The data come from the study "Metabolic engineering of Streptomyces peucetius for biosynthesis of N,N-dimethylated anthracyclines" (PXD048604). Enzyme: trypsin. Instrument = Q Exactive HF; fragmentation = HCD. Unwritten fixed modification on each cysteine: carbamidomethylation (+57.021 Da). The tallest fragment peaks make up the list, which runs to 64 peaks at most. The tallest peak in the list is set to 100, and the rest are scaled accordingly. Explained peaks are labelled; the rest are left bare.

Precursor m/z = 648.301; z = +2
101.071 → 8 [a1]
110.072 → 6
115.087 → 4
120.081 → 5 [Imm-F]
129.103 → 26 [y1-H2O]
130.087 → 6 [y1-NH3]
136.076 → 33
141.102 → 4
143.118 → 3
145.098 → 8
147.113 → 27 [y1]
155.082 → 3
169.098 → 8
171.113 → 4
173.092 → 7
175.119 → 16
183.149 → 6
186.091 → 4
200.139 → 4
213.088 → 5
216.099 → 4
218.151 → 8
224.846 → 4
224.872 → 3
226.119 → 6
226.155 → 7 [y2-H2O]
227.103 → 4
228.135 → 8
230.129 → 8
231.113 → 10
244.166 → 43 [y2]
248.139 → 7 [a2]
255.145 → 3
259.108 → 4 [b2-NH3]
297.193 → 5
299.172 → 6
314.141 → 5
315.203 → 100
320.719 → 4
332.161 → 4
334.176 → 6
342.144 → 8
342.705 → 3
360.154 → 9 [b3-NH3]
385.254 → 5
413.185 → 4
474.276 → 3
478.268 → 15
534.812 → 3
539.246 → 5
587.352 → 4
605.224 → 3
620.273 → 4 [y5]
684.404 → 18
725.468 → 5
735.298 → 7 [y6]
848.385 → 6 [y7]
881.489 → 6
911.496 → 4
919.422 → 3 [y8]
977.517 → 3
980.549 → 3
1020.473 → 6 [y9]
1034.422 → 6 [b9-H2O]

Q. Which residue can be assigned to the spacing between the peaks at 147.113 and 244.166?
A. Subtraction gives 97.053, which matches the residue mass of proline (P) (97.053).

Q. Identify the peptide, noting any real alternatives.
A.
1. QFTALDCTDPK 99%